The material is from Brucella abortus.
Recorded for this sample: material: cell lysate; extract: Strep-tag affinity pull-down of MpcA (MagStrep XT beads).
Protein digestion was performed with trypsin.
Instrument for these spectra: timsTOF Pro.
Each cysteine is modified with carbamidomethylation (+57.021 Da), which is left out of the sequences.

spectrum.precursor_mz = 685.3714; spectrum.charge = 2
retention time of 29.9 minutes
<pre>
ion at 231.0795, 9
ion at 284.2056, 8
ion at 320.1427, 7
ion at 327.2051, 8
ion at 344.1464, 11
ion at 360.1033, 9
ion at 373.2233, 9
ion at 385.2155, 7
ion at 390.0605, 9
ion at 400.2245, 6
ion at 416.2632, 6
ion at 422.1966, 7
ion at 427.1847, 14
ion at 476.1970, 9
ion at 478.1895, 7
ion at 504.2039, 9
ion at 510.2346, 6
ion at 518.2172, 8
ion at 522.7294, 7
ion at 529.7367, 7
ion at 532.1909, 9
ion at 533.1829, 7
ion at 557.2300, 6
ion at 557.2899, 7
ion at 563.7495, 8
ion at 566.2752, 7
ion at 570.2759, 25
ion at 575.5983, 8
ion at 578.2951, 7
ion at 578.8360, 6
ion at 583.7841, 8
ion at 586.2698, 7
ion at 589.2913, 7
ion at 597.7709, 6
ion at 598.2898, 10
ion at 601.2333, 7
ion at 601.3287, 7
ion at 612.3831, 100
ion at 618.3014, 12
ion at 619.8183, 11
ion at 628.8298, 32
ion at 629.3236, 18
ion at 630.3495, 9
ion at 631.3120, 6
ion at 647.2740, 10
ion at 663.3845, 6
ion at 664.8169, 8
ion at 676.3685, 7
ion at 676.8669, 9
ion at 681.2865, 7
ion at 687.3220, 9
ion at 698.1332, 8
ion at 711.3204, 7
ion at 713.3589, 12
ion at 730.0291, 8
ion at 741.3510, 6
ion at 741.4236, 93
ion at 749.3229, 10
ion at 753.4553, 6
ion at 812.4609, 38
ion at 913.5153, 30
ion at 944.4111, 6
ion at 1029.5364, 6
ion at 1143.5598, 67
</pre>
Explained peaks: 612.3831 y5, 741.4236 y6, 812.4609 y7, 913.5153 y8, 1143.5598 y10, 628.8298 y11²⁺, 629.3236 b6, 385.2155 y3-NH3, 619.8183 y11-H2O²⁺, 676.3685 precursor-H2O²⁺, 676.8669 precursor-NH3²⁺, 344.1464 internal LN(+0.98)D
Candidates:
1. ILN(+0.98)DTAEPLVQR (0.95)
PTMs: deamidation on N3
Calculated monoisotopic mass: 1368.7249 Da
Source protein: Kinesin (BruAb1_1029, Q57DA5)
Protein's organism: Brucella abortus
Measured neutral mass: 1368.728 Da